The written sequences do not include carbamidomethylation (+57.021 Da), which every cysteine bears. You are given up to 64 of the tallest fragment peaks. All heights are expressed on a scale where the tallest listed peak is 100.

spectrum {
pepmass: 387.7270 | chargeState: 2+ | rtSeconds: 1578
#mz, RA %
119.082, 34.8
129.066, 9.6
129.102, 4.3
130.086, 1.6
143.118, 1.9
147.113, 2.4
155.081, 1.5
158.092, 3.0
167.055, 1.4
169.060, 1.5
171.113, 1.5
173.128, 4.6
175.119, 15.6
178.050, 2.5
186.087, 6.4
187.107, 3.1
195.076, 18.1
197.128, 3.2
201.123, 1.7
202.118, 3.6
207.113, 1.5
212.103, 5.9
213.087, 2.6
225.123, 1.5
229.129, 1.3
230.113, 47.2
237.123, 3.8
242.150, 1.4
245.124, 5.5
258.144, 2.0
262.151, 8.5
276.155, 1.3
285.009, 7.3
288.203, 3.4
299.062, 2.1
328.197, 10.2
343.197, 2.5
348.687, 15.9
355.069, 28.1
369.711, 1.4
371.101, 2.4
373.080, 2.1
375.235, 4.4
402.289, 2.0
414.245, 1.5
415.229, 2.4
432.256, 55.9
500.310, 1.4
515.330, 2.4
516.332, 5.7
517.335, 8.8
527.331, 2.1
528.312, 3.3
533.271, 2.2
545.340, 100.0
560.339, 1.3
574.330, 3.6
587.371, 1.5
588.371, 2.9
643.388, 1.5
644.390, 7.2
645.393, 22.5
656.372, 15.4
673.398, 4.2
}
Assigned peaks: 545.34 [y5]; 432.26 [y4]; 230.11 [b2]; 175.12 [y1]; 656.37 [y6-NH3]; 328.20 [y6-H2O(2+)]; 262.15 [y2]; 212.10 [b2-H2O]; 245.12 [y2-NH3]; 173.13 [internal LS-CO]; 375.24 [y3]; 673.40 [y6]; 202.12 [a2]; 528.31 [y5-NH3]; 158.09 [y1-NH3]; 213.09 [b2-NH3]; 343.20 [b3]; 415.23 [y4-NH3]; 527.33 [y5-H2O]; 258.14 [internal GLS]; 143.12 [internal LG-CO]; 201.12 [internal LS]; 171.11 [internal LG]; 414.25 [y4-H2O]; 242.15 [internal QL]
ID: TQLGLSR
Match probability: 99%
Modifications: none | Calculated monoisotopic mass: 773.4396 Da | Precursor error: -0.1 ppm | Explained intensity: 58% | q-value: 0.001 | Source protein: Uncharacterized protein (A0A0F7SEZ8)

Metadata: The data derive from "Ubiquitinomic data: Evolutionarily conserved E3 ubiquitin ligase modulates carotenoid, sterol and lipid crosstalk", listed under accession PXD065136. Taxon: Phaffia rhodozyma. Sample conditions: strain: CBS 6938; material: cells; time: 12 h culture; extract: K-ε-GG ubiquitin remnant peptide enrichment. The digesting enzyme was trypsin. Spectra were recorded on Q Exactive HF-X using HCD fragmentation.